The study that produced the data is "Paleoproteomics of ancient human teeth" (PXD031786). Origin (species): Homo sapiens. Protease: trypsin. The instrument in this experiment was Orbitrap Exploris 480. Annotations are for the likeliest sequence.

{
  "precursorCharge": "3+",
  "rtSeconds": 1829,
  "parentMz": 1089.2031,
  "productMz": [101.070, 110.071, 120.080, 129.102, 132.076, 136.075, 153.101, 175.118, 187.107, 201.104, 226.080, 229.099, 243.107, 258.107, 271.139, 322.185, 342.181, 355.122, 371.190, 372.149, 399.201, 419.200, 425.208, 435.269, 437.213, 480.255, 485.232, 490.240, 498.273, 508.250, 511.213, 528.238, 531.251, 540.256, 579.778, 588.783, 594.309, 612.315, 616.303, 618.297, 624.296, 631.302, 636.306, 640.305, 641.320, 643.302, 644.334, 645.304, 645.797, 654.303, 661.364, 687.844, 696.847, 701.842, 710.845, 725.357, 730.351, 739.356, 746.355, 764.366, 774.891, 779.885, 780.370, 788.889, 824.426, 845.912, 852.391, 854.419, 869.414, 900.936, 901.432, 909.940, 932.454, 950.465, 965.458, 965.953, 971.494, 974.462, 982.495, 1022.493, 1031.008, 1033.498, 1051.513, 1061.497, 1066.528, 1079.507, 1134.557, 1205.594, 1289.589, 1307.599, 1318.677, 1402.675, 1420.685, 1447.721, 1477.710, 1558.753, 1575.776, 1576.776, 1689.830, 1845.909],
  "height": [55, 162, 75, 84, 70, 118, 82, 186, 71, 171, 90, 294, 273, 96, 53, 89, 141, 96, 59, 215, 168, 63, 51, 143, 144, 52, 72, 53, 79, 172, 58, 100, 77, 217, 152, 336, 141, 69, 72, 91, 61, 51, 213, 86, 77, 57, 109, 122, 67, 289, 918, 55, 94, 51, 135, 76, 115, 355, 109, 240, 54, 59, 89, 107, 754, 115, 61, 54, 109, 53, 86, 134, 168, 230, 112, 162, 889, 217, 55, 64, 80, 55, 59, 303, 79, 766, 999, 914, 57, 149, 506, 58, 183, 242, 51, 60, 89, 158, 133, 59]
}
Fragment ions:
  101.070 Q immonium
  110.071 H immonium
  120.080 F immonium
  136.075 Y immonium
  175.118 y1
  201.104 internal-PM-CO
  229.099 internal-PM
  243.107 internal-NQ
  258.107 internal-QE
  271.139 internal-GVN
  322.185 y2
  342.181 internal-PMI
  371.190 internal-QEL
  372.149 internal-NQE
  399.201 internal-PMIG
  419.200 b4-H2O
  435.269 y3
  437.213 b4
  480.255 a5
  485.232 internal-NQEL
  490.240 b5-H2O
  498.273 internal-PMIGV
  508.250 b5
  531.251 b9-H2O 2+
  540.256 b9 2+
  579.778 b10-H2O 2+
  588.783 b10 2+
  612.315 internal-PMIGVN
  618.297 b6-H2O
  636.306 b6
  644.334 y5-NH3
  645.304 b11-H2O 2+
  654.303 b11 2+
  661.364 y5
  701.842 b12-H2O 2+
  710.845 b12 2+
  730.351 b13-H2O 2+
  739.356 b13 2+
  746.355 b7-H2O
  764.366 b7
  779.885 b14-H2O 2+
  780.370 b14-NH3 2+
  788.889 b14 2+
  824.426 y6
  845.912 b15 2+
  900.936 b16-H2O 2+
  901.432 b16-NH3 2+
  909.940 b16 2+
  932.454 b8-H2O
  950.465 b8
  965.458 b17-H2O 2+
  965.953 b17-NH3 2+
  971.494 y7
  974.462 b17 2+
  1022.493 b18-NH3 2+
  1031.008 b18 2+
  1051.513 a9
  1061.497 b9-H2O
  1066.528 b19 2+
  1079.507 b9
  1134.557 y8
  1205.594 y9
  1289.589 b11-H2O
  1307.599 b11
  1318.677 y10
  1402.675 b12-H2O
  1420.685 b12
  1447.721 y11
  1477.710 b13
  1558.753 b14-H2O
  1575.776 y12
  1576.776 b14
  1689.830 y13
  1845.909 y15
Hits:
- EGIHAQQK(+58.01)EPMIGVNQELAYFYPELFR: moderate, 75%
Observed mass: 3264.587 Da